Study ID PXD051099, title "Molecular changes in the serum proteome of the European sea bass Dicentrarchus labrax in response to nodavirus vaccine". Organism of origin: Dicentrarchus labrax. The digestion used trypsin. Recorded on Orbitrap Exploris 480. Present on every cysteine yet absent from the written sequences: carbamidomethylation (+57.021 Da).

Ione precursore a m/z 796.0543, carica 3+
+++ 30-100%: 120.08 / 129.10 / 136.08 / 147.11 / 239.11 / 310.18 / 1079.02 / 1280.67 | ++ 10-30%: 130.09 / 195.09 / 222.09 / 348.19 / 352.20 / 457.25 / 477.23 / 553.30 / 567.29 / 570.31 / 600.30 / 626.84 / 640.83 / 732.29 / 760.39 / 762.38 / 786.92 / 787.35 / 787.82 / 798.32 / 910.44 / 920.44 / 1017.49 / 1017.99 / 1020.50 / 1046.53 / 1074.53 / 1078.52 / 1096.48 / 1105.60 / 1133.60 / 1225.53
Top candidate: THITNPAQGLKEN[Deamidated]EDFIESNK
Confidence in the match: likely
Other possibilities: -
Measured neutral mass: 2385.141 Da
Peak identities:
239.11 b2
129.10 y1-H2O
147.11 y1
120.08 imm. F
910.44 y16^2+
567.29 b5
352.20 b3
1074.53 y19^2+
1017.99 y18^2+
130.09 y1-NH3
348.19 y3
1096.48 y9
1225.53 y10
477.23 y4